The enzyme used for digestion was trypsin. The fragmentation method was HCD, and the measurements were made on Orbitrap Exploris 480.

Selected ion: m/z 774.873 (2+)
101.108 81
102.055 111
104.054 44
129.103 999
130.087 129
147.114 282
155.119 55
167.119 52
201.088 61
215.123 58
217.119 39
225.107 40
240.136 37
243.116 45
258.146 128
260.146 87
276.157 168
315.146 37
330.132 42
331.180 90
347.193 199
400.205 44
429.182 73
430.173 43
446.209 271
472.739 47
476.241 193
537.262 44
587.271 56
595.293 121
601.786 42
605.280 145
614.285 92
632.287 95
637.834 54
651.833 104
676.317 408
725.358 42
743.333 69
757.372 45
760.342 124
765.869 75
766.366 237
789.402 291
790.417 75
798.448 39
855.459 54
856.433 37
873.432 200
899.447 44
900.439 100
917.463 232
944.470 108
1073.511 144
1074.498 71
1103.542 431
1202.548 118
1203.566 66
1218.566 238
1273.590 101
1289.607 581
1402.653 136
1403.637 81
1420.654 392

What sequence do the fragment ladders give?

Converting the precursor at m/z 774.873 (2+) to neutral mass gives 1547.731 Da.

The y ladder begins at 19.018 (water plus a proton) and is read from the C-terminus:
y1 147.114: +128.096 = K
y2 276.157: +129.043 = E
y3 347.193: +71.036 = A
y4 476.241: +129.048 = E
y5 605.280: +129.039 = E
y6 676.317: +71.037 = A
y7 789.402: +113.085 = L/I
y8 917.463: +128.061 = Q
y9 1103.542: +186.079 = W
y10 1218.566: +115.024 = D
y11 1289.607: +71.041 = A
y12 1420.654: +131.047 = M
Gap between the last y ion and the whole peptide (MH+): 128.08 = K

b-ion ladder, read starting at the N-terminus, from a single proton (1.007):
b2 260.146: +259.139 = a gap that fits K + M (order open)
b3 331.180: +71.034 = A
b4 446.209: +115.029 = D
b5 632.287: +186.078 = W
b6 760.342: +128.055 = Q
b7 873.432: +113.090 = L/I
b8 944.470: +71.038 = A
b9 1073.511: +129.041 = E
b10 1202.548: +129.037 = E
b11 1273.590: +71.042 = A
Beyond the last b ion, up to the whole peptide (MH+, less water): 257.14 = a gap that fits E + K, or R + T (order open)

For the matched peptide, KMADWQIAEEAEK, the calculated mass is 1547.729 Da. The steps do not tell L from I, so the letters chosen there are not shown by the ladders.

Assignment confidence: 99%
Assigned peaks: 101.108 = a1, 102.055 = E immonium, 104.054 = M immonium, 129.103 = y1-H2O, 130.087 = y1-NH3, 147.114 = y1, 201.088 = internal AE, 243.116 = b2-NH3, 258.146 = y2-H2O, 260.146 = b2, 276.157 = y2, 315.146 = internal WQ, 330.132 = internal AEE, 331.180 = b3, 347.193 = y3, 429.182 = b4-NH3, 430.173 = internal DWQ, 446.209 = b4, 472.739 = b8^2, 476.241 = y4, 537.262 = b9^2, 587.271 = y5-H2O, 601.786 = b10^2, 605.280 = y5, 614.285 = b5-H2O, 632.287 = b5, 676.317 = y6, 760.342 = b6, 765.869 = p-H2O^2, 766.366 = p-NH3^2, 789.402 = y7, 873.432 = b7, 899.447 = y8-H2O, 900.439 = y8-NH3, 917.463 = y8, 944.470 = b8, 1073.511 = b9, 1103.542 = y9, 1202.548 = b10, 1218.566 = y10, 1273.590 = b11, 1289.607 = y11, 1402.653 = b12, 1403.637 = y12-NH3, 1420.654 = y12